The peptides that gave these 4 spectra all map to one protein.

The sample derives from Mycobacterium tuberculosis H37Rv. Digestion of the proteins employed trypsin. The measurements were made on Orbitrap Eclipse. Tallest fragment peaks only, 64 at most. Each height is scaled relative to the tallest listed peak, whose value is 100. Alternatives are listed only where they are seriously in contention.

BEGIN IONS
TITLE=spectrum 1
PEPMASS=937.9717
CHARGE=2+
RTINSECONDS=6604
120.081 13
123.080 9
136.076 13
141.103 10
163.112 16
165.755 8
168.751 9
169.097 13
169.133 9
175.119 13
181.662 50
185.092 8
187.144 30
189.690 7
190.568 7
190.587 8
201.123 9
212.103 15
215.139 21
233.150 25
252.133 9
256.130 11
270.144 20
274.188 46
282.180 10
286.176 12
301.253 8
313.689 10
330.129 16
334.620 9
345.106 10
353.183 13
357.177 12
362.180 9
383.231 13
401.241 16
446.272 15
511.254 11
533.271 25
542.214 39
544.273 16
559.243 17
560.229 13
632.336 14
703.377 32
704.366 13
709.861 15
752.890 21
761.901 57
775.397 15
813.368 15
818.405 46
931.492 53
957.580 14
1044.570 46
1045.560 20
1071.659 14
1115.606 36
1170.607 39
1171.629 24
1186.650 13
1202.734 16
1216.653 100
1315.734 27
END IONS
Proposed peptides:
- VDDETVTALLDAVGSDVR (confidence 99%)
Fragment ions:
ion	m/z
y12	1216.653
y9	931.492
y2	274.188
y10	1044.570
y8	818.405
b5-H2O	542.214
y11	1115.606
y7	703.377
y13	1315.734
y5	533.271
b3	330.129
b8-H2O	813.368
y6	632.336
y1	175.119
b5	560.229
int. TAL	286.176
int. TV	201.123

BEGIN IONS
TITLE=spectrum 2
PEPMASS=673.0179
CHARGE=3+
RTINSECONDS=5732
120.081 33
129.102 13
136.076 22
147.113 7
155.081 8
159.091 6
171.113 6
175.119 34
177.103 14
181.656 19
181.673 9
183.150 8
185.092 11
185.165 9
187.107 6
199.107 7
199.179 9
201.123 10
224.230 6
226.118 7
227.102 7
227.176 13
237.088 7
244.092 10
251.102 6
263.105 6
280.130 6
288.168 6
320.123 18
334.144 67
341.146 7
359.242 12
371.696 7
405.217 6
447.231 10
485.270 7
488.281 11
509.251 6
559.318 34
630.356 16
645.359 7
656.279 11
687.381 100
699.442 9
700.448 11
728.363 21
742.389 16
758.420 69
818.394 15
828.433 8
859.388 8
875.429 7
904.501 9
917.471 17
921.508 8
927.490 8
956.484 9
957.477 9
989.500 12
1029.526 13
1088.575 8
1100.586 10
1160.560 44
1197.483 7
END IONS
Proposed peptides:
- GFDIADKAVAGDVAGAAEALR (confidence 99%)
Fragment ions:
ion	m/z
y7	687.381
y8	758.420
b12	1160.560
y1	175.119
y5	559.318
imm. F	120.081
b3	320.123
b9	917.471
y6	630.356
b8	818.394
a2	177.103
y11	1029.526
y3	359.242
y4	488.281
int. AGD	244.092
y12	1100.586
int. AV	171.113

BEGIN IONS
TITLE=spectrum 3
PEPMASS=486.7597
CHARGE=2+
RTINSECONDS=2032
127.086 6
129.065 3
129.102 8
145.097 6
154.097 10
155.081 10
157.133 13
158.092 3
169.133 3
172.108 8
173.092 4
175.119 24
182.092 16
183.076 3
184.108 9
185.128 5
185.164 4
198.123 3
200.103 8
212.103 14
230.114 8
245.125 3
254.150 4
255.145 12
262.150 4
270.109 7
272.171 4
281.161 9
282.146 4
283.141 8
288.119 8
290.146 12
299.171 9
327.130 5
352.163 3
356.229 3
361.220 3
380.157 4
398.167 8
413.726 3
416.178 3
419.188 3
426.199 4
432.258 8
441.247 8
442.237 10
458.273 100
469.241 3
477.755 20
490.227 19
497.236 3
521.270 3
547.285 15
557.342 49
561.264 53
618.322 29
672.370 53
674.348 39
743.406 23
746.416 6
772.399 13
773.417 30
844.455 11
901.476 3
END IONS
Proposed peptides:
- AGTADVPVSR (confidence 99%)
Fragment ions:
ion	m/z
y4	458.273
y6	672.370
y5	557.342
y1	175.119
y7	743.406
prec-H2O++	477.755
b3-H2O	212.103
y8	844.455
y9-H2O++	442.237
int. TA-H2O	155.081
int. TAD	288.119
b3	230.114
b5-H2O	398.167
y4-NH3	441.247
b4-H2O	283.141
int. TAD-H2O	270.109
int. TA-CO	145.097
y2	262.150
int. TA	173.092
y2-NH3	245.125
y9	901.476
y1-NH3	158.092
b6-H2O	497.236
b2	129.065
y3	361.220
y8-H2O++	413.726
b5	416.178

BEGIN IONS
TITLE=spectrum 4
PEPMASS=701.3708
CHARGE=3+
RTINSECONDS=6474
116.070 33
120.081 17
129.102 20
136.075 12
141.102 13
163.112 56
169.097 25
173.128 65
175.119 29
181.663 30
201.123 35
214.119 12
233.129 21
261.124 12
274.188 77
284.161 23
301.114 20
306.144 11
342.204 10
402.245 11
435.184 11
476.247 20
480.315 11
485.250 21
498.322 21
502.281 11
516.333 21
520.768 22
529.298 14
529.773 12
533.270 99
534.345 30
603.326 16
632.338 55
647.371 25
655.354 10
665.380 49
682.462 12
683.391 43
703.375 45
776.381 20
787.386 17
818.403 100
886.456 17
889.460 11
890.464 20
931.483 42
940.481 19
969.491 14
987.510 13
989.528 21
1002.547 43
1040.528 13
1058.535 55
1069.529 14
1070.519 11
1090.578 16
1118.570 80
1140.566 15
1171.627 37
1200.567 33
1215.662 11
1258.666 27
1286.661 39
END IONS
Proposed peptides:
- VKVDDETVTALLDAVGSDVR (confidence 99%)
Fragment ions:
ion	m/z
y8	818.403
y5	533.270
y2	274.188
b10	1058.535
y6	632.338
y7	703.375
y9	931.483
b11	1171.627
y1	175.119
b10-H2O++	520.768
b9-H2O++	485.250
y4	476.247
b8	886.456
b7	787.386
b9-H2O	969.491
b9	987.510
b10-H2O	1040.528
b10++	529.773
int. LLD	342.204

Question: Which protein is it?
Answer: Probable DNA polymerase III subunit delta (holA, P71730).

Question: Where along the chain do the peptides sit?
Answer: AGTADVPVSR (33-42), VKVDDETVTALLDAVGSDVR (146-165), VDDETVTALLDAVGSDVR (148-165), GFDIADKAVAGDVAGAAEALR (199-219).

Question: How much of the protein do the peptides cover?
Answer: They cover 51 of 322 residues (16%).